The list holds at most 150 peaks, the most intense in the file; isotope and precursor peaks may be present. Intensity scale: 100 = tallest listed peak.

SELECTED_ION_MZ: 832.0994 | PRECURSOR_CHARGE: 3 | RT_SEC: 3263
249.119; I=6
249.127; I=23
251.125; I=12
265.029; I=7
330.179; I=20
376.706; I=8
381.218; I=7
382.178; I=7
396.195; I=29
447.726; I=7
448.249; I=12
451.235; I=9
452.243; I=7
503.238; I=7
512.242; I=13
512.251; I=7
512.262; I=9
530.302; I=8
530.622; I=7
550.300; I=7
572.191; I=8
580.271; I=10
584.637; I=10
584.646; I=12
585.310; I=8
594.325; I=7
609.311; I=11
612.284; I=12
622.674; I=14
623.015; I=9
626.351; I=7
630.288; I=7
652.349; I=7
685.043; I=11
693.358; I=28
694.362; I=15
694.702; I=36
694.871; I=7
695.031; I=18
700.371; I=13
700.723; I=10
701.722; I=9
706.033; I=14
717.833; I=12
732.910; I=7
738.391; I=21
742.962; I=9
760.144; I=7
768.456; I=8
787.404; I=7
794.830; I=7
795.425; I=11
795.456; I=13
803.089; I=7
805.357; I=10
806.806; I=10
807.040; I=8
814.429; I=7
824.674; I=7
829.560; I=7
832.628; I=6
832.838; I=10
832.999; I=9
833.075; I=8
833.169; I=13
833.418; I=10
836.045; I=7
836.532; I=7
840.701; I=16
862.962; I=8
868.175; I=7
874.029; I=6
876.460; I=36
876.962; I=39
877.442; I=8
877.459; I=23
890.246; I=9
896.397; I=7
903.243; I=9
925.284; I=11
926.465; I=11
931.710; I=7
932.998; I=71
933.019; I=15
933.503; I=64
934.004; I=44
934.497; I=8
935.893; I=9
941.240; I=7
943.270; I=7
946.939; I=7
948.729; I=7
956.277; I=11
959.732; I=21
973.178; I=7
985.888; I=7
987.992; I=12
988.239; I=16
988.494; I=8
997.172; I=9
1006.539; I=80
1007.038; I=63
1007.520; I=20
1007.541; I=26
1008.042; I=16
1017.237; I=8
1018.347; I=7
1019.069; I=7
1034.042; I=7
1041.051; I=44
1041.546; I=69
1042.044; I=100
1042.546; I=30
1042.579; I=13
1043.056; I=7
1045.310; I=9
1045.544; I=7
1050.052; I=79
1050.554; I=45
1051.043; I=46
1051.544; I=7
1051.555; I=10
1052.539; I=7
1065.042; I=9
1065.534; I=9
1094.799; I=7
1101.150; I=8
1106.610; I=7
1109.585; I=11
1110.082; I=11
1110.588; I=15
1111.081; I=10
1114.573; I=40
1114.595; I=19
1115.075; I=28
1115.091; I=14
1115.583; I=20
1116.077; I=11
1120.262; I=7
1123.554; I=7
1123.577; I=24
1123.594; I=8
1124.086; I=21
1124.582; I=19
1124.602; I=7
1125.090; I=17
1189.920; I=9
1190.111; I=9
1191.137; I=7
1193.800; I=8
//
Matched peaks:
249.127 → y(2) +MV
396.195 → y(3) +F
630.288 → y(5) +FS
451.235 → b(4)
580.271 → b(5) +E
693.358 → b(6) +I
447.726 → b(8)++ +SN
738.391 → b(13)++
876.460 → b(15)++ +LY
932.998 → b(16)++ +L
1006.539 → b(17)++ +F
1050.052 → b(18)++ +S
1123.577 → b(19)++ +F
612.284 → y(5)-H2O
503.238 → b(9)-NH3++
1041.051 → b(18)-H2O++
1041.546 → b(18)-NH3++
1114.573 → b(19)-H2O++
382.178 → internal FSF
694.362 → b(6) isotope
876.962 → b(15)++ isotope
877.459 → b(15)++ 2nd isotope
933.503 → b(16)++ isotope
934.004 → b(16)++ 2nd isotope
1007.038 → b(17)++ isotope
1007.541 → b(17)++ 2nd isotope
1008.042 → b(17)++ 3rd isotope
1042.044 → b(18)-NH3++ isotope
1042.546 → b(18)-NH3++ 2nd isotope
1043.056 → b(18)-NH3++ 3rd isotope
1050.554 → b(18)++ isotope
1115.075 → b(19)-H2O++ isotope
1115.583 → b(19)-H2O++ 2nd isotope
1116.077 → b(19)-H2O++ 3rd isotope
1124.086 → b(19)++ isotope
1124.582 → b(19)++ 2nd isotope
1125.090 → b(19)++ 3rd isotope
Potential peptides:
1. IHEAEISNQPLSRLYLFSFMV: 0.99
PTMs: none
Share of listed intensity explained: 51%
Backbone bonds with an ion: 10 of 20
Neutral mass: 2493.276 Da
Stretches of unproven order: I1-A4, S7-N8, Q9-R13, L14-Y15, M20-V21

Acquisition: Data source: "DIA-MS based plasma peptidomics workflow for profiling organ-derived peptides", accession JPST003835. The biological source of the sample is Mus musculus. Recorded for this sample: material: pancreas; extract: endogenous peptide extract. Keep in mind that nobody digested this sample with a protease before measuring it. Mass spectrometer used: timsTOF HT.